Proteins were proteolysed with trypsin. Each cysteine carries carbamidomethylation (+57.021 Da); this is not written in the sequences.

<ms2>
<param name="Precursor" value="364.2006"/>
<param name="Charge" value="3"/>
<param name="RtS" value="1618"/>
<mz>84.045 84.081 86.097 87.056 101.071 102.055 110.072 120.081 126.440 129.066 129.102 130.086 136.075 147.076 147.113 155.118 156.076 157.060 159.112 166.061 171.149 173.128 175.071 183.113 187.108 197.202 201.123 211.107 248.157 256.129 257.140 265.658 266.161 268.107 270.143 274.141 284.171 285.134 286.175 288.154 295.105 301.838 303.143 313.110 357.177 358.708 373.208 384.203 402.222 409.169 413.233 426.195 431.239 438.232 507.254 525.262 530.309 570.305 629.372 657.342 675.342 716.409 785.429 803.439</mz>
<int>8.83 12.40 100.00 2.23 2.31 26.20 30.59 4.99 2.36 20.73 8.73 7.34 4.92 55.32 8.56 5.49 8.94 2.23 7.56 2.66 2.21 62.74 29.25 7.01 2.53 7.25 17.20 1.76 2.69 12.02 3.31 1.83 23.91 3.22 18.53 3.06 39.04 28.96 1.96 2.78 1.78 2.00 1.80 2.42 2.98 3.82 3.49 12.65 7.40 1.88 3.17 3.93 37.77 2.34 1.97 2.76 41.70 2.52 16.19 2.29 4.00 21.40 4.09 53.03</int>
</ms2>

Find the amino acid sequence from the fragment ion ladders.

For precursor m/z 364.2006 and charge 3+: neutral mass 1089.580 Da.

y series, C-terminal end first, starting from the mass of water plus a proton (19.018):
y1 147.113: +128.095 = K
y2 284.171: +137.058 = H
y3 431.239: +147.068 = F
y4 530.309: +99.070 = V
y5 629.372: +99.063 = V
y6 716.409: +87.037 = S
y7 803.439: +87.030 = S
The gap from the last y ion to the whole peptide (MH+) is 287.15, which corresponds to tentatively M + R, order unknown

b-ion series, N-terminus onward, starting at 1.007 (a proton):
b2 175.071: +174.064 = tentatively S + S
b3 288.154: +113.083 = L/I

Partial sequence: (174.064 Da)LSSVVFHK. L is written for L/I.

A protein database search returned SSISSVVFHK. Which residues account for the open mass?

174.064: SS, 174.064 by calculation
Its calculated mass is 1089.582 Da, and the precursor gives 1089.580.

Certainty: firm, 99%
Fragment assignments:
84.08  K-NH3 immonium
86.10  L/I immonium
110.07  H immonium
120.08  F immonium
129.10  y1-H2O
130.09  y1-NH3
147.08  a2
147.11  y1
157.06  b2-H2O
159.11  int. SV-CO
173.13  int. SI-CO
175.07  b2
183.11  int. SI-H2O
187.11  int. SV
201.12  int. SI
256.13  int. SSV-H2O
257.14  int. FH-CO
265.66  y4(2+)
266.16  y2-H2O
270.14  b3-H2O
274.14  int. SSV
284.17  y2
285.13  int. FH
286.18  int. SVV
288.15  b3
357.18  b4-H2O
358.71  y6(2+)
373.21  int. SSVV
384.20  int. VFH
402.22  y7(2+)
431.24  y3
530.31  y4
629.37  y5
716.41  y6
785.43  y7-H2O
803.44  y7